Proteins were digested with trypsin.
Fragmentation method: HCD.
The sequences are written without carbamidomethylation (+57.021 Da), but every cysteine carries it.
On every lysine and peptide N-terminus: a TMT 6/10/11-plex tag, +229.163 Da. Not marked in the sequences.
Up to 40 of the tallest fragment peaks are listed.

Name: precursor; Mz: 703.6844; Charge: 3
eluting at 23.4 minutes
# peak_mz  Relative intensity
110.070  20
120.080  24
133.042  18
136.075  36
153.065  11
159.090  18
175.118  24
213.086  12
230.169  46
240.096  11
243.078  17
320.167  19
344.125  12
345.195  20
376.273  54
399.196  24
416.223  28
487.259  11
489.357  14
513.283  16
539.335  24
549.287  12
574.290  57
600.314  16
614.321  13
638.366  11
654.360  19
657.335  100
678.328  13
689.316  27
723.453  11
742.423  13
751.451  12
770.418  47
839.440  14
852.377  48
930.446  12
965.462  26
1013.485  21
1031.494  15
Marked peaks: 175.118 y1 +R; 416.223 y4 +PSG; 487.259 y5 +A; 574.290 y6 +S; 689.316 y7 +D; 852.377 y8 +Y; 965.462 y9 +L; 345.195 b1 +D; 513.283 b3 +PA; 600.314 b4 +S; 657.335 b5 +G; 770.418 b6 +I; 930.446 b7 +C; 1031.494 b8 +T; 399.196 y4-NH3; 1013.485 b8-H2O; 742.423 a6; 133.042 Imm-C(cam); 136.075 Imm-Y; 230.169 tag ion
What it could be:
1. DPASGICTLLYDSAPSGR (confidence 0.99)
PTMs: only the fixed ones | Chemical formula: C87[13C]4H146N23[15N]O31S | Calculated mass: 2108.0411 Da | Share of listed intensity explained: 64% | Bond coverage: 14 of 17